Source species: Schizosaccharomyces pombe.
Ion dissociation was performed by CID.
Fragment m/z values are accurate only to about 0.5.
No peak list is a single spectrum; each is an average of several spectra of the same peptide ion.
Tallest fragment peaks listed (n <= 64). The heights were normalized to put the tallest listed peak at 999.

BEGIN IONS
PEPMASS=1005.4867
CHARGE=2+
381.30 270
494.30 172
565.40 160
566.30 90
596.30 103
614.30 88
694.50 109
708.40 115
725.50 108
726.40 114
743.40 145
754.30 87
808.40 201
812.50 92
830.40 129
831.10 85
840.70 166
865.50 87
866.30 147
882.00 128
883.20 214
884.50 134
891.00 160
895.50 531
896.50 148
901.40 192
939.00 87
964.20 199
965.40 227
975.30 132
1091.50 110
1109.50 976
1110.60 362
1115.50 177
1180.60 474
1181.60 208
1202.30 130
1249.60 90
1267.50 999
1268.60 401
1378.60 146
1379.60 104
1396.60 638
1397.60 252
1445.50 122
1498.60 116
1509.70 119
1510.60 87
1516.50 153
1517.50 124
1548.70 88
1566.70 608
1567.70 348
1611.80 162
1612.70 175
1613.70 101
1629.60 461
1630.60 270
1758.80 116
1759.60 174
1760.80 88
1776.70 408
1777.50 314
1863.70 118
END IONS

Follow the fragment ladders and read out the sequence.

Precursor neutral mass is 2008.959 Da (m/z 1005.4867, charge state 2+).

y series read C-terminus first; origin at water plus a proton (19.018):
y ion 381.30: +362.28 = a stretch of undetermined residues
y ion 494.30: +113.00 = L/I
y ion 565.40: +71.10 = A
y ion 694.50: +129.10 = E
y ion 808.40: +113.90 = N
y ion 895.50: +87.10 = S
y ion 1109.50: +214.00 = a gap, perhaps D + V, or L/I + T
y ion 1180.60: +71.10 = A
y ion 1267.50: +86.90 = S
y ion 1396.60: +129.10 = E
y ion 1509.70: +113.10 = L/I
y ion 1566.70: +57.00 = G
The last y ion falls 443.27 short of MH+, which corresponds to a stretch of undetermined residues

From a start of one proton (1.007), the b ions read from the N-terminal end:
b ion 614.30: +613.29 = a stretch of undetermined residues
b ion 743.40: +129.10 = E
b ion 830.40: +87.00 = S
b ion 901.40: +71.00 = A
b ion 1115.50: +214.10 = a gap, perhaps D + V, or L/I + T
b ion 1445.50: +330.00 = a stretch of undetermined residues
b ion 1629.60: +184.10 = a gap, perhaps A + L/I, or P + S
b ion 1776.70: +147.10 = F
b ion 1863.70: +87.00 = S
Difference between MH+ less water and the last b ion: 128.26 = K/Q

Result: <443.27>GLESA<214.10>SNEALFS(K/Q), incomplete where a mass is shown. Each L may be isoleucine.

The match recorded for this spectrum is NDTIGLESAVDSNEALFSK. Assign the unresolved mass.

- NDTI: calculated 443.202, observed 443.27
- VD: calculated 214.095, observed 214.10
Its calculated mass is 2008.959 Da, and the precursor gives 2008.959.

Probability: 99%
Assigned peaks: 381.30 (y3) | 494.30 (y4) | 565.40 (y5) | 694.50 (y6) | 808.40 (y7) | 895.50 (y8) | 1109.50 (y10) | 1180.60 (y11) | 1267.50 (y12) | 1396.60 (y13) | 1509.70 (y14) | 1566.70 (y15) | 840.70 (y16²⁺) | 891.00 (y17²⁺) | 614.30 (b6) | 743.40 (b7) | 830.40 (b8) | 901.40 (b9) | 1115.50 (b11) | 1445.50 (b14) | 1629.60 (b16) | 1776.70 (b17) | 1863.70 (b18) | 1091.50 (y10-H2O) | 1249.60 (y12-H2O) | 1378.60 (y13-H2O) | 1548.70 (y15-H2O) | 596.30 (b6-H2O) | 726.40 (b7-NH3) | 812.50 (b8-H2O) | 1498.60 (b15-H2O) | 1611.80 (b16-H2O) | 1612.70 (b16-NH3) | 1758.80 (b17-H2O) | 896.50 (y8 M+1) | 1110.60 (y10 M+1) | 1181.60 (y11 M+1) | 1268.60 (y12 M+1) | 1397.60 (y13 M+1) | 1510.60 (y14 M+1) | 1567.70 (y15 M+1) | 1613.70 (b16-NH3 M+1) | 1630.60 (b16 M+1) | 1777.50 (b17 M+1)